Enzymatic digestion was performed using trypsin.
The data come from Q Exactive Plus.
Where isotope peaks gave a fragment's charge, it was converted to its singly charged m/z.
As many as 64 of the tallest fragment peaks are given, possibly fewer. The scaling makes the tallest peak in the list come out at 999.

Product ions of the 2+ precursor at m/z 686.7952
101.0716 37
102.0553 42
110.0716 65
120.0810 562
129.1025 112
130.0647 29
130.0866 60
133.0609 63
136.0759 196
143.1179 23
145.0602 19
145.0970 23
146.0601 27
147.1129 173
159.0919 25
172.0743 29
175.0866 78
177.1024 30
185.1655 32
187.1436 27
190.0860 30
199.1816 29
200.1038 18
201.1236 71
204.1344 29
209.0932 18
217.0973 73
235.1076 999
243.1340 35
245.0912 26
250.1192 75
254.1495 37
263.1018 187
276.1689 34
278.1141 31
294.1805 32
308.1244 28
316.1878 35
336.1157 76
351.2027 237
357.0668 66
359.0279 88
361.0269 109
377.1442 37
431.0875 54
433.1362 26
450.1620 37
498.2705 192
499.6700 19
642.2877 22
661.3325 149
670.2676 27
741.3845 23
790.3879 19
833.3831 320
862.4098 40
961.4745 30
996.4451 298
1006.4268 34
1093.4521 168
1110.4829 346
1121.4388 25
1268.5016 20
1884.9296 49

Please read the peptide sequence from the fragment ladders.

Precursor m/z = 686.7952, charge = 2+, neutral mass = 1371.576 Da.

y ions in order from the C-terminus, measured from water plus a proton (19.018):
y1 147.1129: +128.0951 = K
y2 294.1805: +147.0676 = F
y3 351.2027: +57.0222 = G
y4 498.2705: +147.0678 = F
y5 661.3325: +163.0620 = Y
y6 833.3831: +172.0506 = D(+57.02)
y7 996.4451: +163.0620 = Y
y8 1110.4829: +114.0378 = N
What remains between the final y ion and the whole peptide (MH+)? 262.10 = a gap (could be D + F, or M + M, in either order)

b-ion series, N-terminus onward, starting at 1.007 (a proton):
b2 263.1018: +262.0945 = a gap (could be D + F, or M + M, in either order)
b3 377.1442: +114.0424 = N

Putting the steps together: (262.0945 Da)NYD[+57.0215]YFGFK. This is not a full sequence.

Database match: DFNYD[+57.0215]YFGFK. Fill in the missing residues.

- DF: calculated 262.095, observed 262.0945
The peptide's calculated mass is 1371.577 Da.

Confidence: probable
Peak annotations: {"120.0810": "imm. F", "129.1025": "y1-H2O", "130.0866": "y1-NH3", "136.0759": "imm. Y", "147.1129": "y1", "235.1076": "a2", "245.0912": "b2-H2O", "250.1192": "internal NY-CO", "263.1018": "b2", "276.1689": "y2-H2O", "278.1141": "internal NY", "294.1805": "y2", "308.1244": "internal YD[+57.0215]-CO", "336.1157": "internal YD[+57.0215]", "351.2027": "y3", "377.1442": "b3", "450.1620": "internal NYD[+57.0215]", "498.2705": "y4", "661.3325": "y5", "833.3831": "y6", "996.4451": "y7", "1093.4521": "y8-NH3", "1110.4829": "y8"}